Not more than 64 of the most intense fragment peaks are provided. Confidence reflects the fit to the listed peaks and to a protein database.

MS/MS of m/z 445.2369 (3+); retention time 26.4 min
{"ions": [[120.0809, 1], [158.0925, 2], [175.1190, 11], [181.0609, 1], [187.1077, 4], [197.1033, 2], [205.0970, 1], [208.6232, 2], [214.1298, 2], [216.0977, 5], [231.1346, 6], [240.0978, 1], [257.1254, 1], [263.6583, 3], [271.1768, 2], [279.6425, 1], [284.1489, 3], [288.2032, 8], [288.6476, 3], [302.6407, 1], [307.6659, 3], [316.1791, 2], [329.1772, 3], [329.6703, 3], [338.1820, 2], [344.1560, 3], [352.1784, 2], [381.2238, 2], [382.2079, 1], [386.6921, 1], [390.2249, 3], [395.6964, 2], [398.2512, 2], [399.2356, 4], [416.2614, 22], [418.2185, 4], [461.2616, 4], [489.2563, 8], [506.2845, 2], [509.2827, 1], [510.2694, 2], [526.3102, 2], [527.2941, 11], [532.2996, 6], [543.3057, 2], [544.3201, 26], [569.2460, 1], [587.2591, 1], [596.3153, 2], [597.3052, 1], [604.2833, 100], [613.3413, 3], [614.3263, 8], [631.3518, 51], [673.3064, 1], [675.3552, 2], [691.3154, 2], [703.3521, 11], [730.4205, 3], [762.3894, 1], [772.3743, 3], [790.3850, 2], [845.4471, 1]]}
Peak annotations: 175.1190 (y1), 288.2032 (y2), 416.2614 (y3), 544.3201 (y4), 631.3518 (y5), 316.1791 (y5^2), 730.4205 (y6), 845.4471 (y7), 214.1298 (b2), 418.2185 (b4), 489.2563 (b5), 604.2833 (b6), 703.3521 (b7), 352.1784 (b7^2), 790.3850 (b8), 395.6964 (b8^2), 158.0925 (y1-NH3), 271.1768 (y2-NH3), 398.2512 (y3-H2O), 399.2356 (y3-NH3), 526.3102 (y4-H2O), 527.2941 (y4-NH3), 613.3413 (y5-H2O), 614.3263 (y5-NH3), 307.6659 (y5-NH3^2), 197.1033 (b2-NH3), 587.2591 (b6-NH3), 772.3743 (b8-H2O), 386.6921 (b8-H2O^2), 390.2249 (a4), 461.2616 (a5), 675.3552 (a7), 762.3894 (a8), 187.1077 (internal-VS), 205.0970 (internal-GF), 216.0977 (internal-SQ), 257.1254 (internal-QQ), 344.1560 (internal-SQQ), 120.0809 (imm F)
Candidate: GRGFADVSQQIR
Estimated confidence: 99%
Modified residues: none
Molecular formula: C56H92N20O18
Precursor error: -0.7 ppm

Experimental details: Fragmentation by HCD. The sample consists of synthetic peptides.